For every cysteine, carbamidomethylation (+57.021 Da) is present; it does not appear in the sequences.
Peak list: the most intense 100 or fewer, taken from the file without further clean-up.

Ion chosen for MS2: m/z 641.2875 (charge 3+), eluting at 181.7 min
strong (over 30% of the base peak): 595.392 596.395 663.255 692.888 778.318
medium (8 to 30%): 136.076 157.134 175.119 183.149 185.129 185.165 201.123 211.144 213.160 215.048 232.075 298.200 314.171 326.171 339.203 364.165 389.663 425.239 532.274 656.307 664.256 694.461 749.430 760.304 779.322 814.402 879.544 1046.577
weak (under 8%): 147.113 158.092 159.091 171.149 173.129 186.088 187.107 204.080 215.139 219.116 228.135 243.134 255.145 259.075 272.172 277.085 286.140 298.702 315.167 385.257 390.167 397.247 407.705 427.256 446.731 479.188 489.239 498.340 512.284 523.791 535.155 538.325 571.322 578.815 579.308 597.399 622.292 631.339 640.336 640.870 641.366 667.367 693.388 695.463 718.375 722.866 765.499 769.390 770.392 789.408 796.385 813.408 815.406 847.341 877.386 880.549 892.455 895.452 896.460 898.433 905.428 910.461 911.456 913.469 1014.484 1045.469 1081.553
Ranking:
1. ACPLDVLEM[Oxidation]VPW[Oxidation]DGCK | 75%
Precursor neutral mass: 1920.841 Da
Interpreted peaks:
y1: 147.113
imm(W): 159.091
a2: 204.080
b2: 232.075
int(PLD): 326.171
y3: 364.165
y6^2+: 389.663
int(LEM[Oxidation]): 390.167
int(PLDV): 425.239
y4: 479.188
int(VLEM[Oxidation]): 489.239
int(PLDVL): 538.325
b6: 656.307
y5-H2O: 663.255
y5-H2O isotope: 664.256
int(PLDVLE): 667.367
y6-H2O: 760.304
b7: 769.390
b7 isotope: 770.392
y6: 778.318
y6 isotope: 779.322
y7: 877.386
b8: 898.433
b9: 1045.469

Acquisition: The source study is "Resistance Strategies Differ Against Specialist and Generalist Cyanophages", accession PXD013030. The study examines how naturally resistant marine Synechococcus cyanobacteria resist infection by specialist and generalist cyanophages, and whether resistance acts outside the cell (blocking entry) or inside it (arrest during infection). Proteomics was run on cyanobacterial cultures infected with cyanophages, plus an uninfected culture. Sample details: organism: Synechococcus; treatment: cyanophage infection. Digestion protease: trypsin. Fragment spectra were generated by HCD and measured on Q Exactive.